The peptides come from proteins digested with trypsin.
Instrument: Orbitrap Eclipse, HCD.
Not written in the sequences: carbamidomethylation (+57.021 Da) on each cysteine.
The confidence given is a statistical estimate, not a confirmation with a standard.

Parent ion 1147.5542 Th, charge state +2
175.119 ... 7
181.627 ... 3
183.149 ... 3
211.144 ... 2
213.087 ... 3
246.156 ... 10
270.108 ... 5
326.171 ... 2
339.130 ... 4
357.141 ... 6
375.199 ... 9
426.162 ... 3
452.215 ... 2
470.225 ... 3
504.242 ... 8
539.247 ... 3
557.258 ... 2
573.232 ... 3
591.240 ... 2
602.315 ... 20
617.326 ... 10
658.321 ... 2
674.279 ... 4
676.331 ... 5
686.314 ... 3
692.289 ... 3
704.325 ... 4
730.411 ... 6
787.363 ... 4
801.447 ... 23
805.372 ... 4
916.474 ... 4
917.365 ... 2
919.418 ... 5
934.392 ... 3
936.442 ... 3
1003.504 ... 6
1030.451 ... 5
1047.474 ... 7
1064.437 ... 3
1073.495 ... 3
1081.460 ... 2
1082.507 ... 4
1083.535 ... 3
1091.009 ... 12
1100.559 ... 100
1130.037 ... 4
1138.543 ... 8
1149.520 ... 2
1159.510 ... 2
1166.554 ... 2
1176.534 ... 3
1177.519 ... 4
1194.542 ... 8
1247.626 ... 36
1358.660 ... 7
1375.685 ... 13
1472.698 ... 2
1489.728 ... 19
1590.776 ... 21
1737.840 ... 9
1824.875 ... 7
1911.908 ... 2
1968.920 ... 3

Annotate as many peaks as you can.
y1 +R at 175.119, y2 +A at 246.156, y3 +E at 375.199, y4 +E at 504.242, y5 +L at 617.326, y6 +L at 730.411, y7 +A at 801.447, y8 +D at 916.474, y9 +S at 1003.504, y10 +P at 1100.559, y11 +F at 1247.626, y12 +Q at 1375.685, y13 +N at 1489.728, y14 +T at 1590.776, y15 +F at 1737.840, y16 +S at 1824.875, y17 +S at 1911.908, y18 +G at 1968.920, y20 2+ +PD at 1091.009, b2 +LP at 211.144, b3 +D at 326.171, b5 +GS at 470.225, b6 +S at 557.258, b7 +F at 704.325, b8 +T at 805.372, b9 +N at 919.418, b10 +Q at 1047.474, b11 +F at 1194.542, y10-NH3 at 1083.535, y12-NH3 at 1358.660, y13-NH3 at 1472.698, b5-H2O at 452.215, b6-H2O at 539.247, b7-H2O at 686.314, b8-H2O at 787.363, b10-NH3 at 1030.451, b11-H2O at 1176.534, b11-NH3 at 1177.519, a2 at 183.149, a7 at 676.331, a11 at 1166.554, precursor-H2O 2+ at 1138.543, int. PD at 213.087, int. PDG at 270.108, int. PDGS at 357.141, int. PDGSSF at 591.240

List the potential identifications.
LPDGSSFTNQFPSDALLEEAR - firm

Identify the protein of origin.
UBX domain-containing protein 4 (Ubxn4, G3GZQ8), residues 324 to 344.